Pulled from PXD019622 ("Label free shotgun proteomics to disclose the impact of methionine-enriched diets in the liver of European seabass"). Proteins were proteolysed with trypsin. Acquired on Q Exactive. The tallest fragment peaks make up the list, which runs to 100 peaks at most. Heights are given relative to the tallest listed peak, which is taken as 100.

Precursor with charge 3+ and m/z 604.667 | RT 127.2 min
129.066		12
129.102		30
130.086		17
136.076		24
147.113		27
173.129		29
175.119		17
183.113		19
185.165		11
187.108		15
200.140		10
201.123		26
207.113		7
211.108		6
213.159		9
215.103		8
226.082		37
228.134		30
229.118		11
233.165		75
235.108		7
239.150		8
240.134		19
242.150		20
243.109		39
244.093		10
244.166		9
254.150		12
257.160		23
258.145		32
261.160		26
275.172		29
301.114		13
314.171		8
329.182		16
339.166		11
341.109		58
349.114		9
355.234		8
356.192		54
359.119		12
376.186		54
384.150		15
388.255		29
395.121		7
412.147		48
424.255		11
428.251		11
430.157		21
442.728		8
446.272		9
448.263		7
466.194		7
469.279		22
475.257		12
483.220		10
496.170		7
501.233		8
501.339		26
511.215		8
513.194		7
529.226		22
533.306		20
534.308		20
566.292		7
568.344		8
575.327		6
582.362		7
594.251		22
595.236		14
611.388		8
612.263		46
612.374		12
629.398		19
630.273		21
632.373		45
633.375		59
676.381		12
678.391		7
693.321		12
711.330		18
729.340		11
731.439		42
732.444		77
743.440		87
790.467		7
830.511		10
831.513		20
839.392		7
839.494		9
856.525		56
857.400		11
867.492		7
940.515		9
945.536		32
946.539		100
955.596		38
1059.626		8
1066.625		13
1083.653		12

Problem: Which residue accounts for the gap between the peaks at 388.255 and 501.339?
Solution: The residue matching the gap of 113.084 is leucine or isoleucine (L/I), residue mass 113.084.

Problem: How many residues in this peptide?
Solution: 16 residues long.

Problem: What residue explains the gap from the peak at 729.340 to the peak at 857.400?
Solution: The peaks are 128.060 apart, matching glutamine (Q) with residue mass 128.059.

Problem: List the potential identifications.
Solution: ENDAVTVQVLNQLIQK 0.99

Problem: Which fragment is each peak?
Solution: 743.44: y6+ | 341.11: b3-H2O+ | 856.53: y7+ | 356.19: LNQ internal | 412.15: b4-H2O+ | 612.26: b6-H2O+ | 955.60: y8+ | 226.08: b2-H2O+ | 258.15: y2-NH3+ | 129.10: y1-H2O+ | 275.17: y2+ | 388.26: y3+ | 147.11: y1+ | 501.34: y4+ | 257.16: y2-H2O+ | 469.28: LNQL internal | 529.23: b5+ | 430.16: b4+ | 630.27: b6+ | 629.40: y5+ | 711.33: b7-H2O+ | 130.09: y1-NH3+ | 329.18: TVQ internal | 301.11: NDA internal | 1066.63: y9-NH3+ | 359.12: b3+ | 1083.65: y9+ | 612.37: y5-NH3+ | 729.34: b7+ | 857.40: b8+ | 428.25: VTVQ internal | 244.09: b2+ | 839.49: y7-NH3+ | 501.23: a5+ | 511.22: b5-H2O+ | 355.23: QLI internal | 839.39: b8-H2O+
Likely interfering peptide: FLDVVVSALSR/2 at m/z 603.35, with 175.12: y1+ | 261.16: b2+ | 376.19: b3+ | 446.27: y4+ | 475.26: b4+ | 533.31: y5+ | 632.37: y6+ | 731.44: y7+ | 830.51: y8+ | 945.54: y9+